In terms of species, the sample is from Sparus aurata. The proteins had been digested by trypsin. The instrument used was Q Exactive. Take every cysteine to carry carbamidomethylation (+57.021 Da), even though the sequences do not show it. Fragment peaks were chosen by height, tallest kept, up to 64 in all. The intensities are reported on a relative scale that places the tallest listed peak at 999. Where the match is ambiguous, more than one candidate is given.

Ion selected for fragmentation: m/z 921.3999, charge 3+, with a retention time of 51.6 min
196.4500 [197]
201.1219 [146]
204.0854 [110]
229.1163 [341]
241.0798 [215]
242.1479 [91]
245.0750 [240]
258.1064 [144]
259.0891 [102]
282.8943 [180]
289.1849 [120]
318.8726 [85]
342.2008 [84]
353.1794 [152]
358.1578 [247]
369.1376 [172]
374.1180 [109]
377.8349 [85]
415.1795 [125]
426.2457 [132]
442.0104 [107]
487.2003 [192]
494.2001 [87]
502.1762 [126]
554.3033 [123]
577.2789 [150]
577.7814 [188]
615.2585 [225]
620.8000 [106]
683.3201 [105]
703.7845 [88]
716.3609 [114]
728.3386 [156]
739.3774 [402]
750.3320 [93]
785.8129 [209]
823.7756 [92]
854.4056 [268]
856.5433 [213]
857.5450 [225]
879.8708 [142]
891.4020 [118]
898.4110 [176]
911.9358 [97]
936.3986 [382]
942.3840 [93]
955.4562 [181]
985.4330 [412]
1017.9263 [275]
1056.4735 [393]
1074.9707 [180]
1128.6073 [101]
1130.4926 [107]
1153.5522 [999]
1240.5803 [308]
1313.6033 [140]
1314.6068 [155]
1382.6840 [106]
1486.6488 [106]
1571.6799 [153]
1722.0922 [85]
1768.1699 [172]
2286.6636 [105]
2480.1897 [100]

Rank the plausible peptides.
- LDEEQLYNGESDESPTTDGQQHAAK	90%

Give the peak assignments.
a2 = 201.12; b2 = 229.12; int(EE-H2O) = 241.08; int(QL) = 242.15; int(DE) = 245.08; int(EQ) = 258.11; int(EE) = 259.09; y3 = 289.18; b3 = 358.16; int(DEE) = 374.12; int(ESPT) = 415.18; y4 = 426.25; b4 = 487.20; int(DEEQ) = 502.18; y5 = 554.30; y11++ = 577.28; y11++ iso1 = 577.78; b5 = 615.26; y12++ = 620.80; b6 = 728.34; y7 = 739.38; y8 = 854.41; b7 = 891.40; y18++ = 936.40; y9 = 955.46; y19++ = 1017.93; y11 = 1153.55; y12 = 1240.58; y15 = 1571.68

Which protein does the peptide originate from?
Proteoglycan 4-like (LOC115566136, A0A671XEP0), residues 253 to 277.

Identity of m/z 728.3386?
The peak at m/z 728.3386 belongs to b6, i.e. the first 6 residues (LDEEQL), charge 1+.

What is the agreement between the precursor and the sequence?
Referenced to the computed m/z of 921.4056, the error is -6.2 ppm.